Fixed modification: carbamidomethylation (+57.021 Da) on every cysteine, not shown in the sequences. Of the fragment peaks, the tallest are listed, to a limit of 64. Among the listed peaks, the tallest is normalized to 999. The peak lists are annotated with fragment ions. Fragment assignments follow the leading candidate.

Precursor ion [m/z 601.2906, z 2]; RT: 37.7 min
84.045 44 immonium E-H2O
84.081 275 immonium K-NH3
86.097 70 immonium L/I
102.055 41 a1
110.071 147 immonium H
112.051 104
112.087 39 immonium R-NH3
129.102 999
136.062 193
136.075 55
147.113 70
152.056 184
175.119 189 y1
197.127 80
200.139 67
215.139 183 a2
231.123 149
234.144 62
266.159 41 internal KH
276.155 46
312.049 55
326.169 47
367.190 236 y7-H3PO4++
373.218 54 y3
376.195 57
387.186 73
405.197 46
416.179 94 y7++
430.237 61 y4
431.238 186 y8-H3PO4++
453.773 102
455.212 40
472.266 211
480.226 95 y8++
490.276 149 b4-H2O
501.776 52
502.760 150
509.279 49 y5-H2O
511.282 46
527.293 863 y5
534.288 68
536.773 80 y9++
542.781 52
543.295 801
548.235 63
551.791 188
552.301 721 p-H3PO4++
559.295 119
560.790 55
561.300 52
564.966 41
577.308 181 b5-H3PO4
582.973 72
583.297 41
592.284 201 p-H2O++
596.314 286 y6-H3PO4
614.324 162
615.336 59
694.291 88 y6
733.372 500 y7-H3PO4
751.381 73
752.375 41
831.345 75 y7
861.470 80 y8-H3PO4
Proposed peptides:
#1 EIKHS(+79.97)PGPTR (99%)
Modifications: phosphorylation on S5; Chemical formula: C48H81N16O18P; Theoretical neutral mass: 1200.5652 Da; Precursor mass error: +1.2 ppm; Bond coverage: 8 of 9; Measured neutral mass: 1200.567 Da; Residues the ladder does not order: P8-T9

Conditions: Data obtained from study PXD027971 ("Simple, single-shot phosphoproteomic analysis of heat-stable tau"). Species listed for the study: Macaca mulatta and Rattus norvegicus. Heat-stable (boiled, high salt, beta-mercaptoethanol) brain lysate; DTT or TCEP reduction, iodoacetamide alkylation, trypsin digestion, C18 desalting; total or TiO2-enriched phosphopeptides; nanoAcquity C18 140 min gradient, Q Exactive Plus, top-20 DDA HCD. Sample conditions: material: dorsolateral prefrontal cortex; time: 28.6 years of age; age group: aged; extract: heat-stable fraction, TiO2 phosphopeptide enrichment. Digestion was done with trypsin.